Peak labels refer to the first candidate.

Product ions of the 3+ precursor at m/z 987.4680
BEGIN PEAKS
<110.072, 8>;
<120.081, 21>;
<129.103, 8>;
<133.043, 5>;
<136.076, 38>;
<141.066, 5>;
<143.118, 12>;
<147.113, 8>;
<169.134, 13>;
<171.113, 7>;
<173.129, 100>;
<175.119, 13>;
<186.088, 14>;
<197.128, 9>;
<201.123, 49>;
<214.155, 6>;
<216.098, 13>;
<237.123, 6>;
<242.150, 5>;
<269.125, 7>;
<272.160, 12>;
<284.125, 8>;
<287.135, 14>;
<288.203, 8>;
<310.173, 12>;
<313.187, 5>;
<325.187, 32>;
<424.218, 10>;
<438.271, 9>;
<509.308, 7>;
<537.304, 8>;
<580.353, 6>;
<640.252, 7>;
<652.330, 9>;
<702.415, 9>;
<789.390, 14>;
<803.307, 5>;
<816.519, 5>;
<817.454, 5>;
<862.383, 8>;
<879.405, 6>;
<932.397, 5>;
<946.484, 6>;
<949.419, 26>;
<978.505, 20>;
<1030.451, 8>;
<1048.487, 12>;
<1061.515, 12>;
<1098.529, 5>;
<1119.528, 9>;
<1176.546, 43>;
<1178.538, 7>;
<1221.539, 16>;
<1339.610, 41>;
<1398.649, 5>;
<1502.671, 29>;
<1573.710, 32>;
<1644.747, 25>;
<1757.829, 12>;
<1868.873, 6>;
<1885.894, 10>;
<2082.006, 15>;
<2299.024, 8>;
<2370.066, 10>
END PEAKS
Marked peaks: [(147.113, "y1"), (310.173, "y2"), (424.218, "y3"), (537.304, "y4"), (652.330, "y5"), (789.390, "y6"), (949.419, "y7"), (1048.487, "y8"), (1119.528, "y9"), (1176.546, "y10"), (1339.610, "y11"), (1502.671, "y12"), (1573.710, "y13"), (1644.747, "y14"), (1757.829, "y15"), (1885.894, "y16"), (2082.006, "y18"), (1098.529, "y19²⁺"), (201.123, "b2"), (272.160, "b3"), (129.103, "y1-H2O"), (932.397, "y7-NH3"), (1868.873, "y16-NH3"), (1398.649, "b25-H2O²⁺"), (173.129, "a2"), (143.118, "internal-AV-CO"), (169.134, "internal-PV-CO"), (171.113, "internal-AV"), (186.088, "internal-AN"), (197.128, "internal-PV"), (214.155, "internal-QL-CO"), (216.098, "internal-NT"), (242.150, "internal-QL"), (269.125, "internal-ANT-H2O"), (287.135, "internal-ANT"), (313.187, "internal-QLA"), (325.187, "internal-PVQ"), (438.271, "internal-PVQL"), (509.308, "internal-PVQLA"), (110.072, "immonium H"), (133.043, "immonium C(cam)"), (136.076, "immonium Y")]
Proposed peptide: SIANTYDNPVQLAAYYGAVC(+57.02)HDLNYK
Reliability: 99%
Other contenders: -
Chemical formula: C132H194N34O42S
Mass error: +0.4 ppm
Bond coverage: 20 of 25

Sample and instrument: Species listed for the study: Spodoptera frugiperda and Trichoplusia ni. Conditions of this sample: strain: Sf21; material: cells; extract: tryptic peptides, high pH reversed-phase prefractionated; method: MaxQuant Andromeda peak list, HCD FTMS. The digestion used trypsin. Where isotope peaks gave a fragment's charge, it was converted to its singly charged m/z.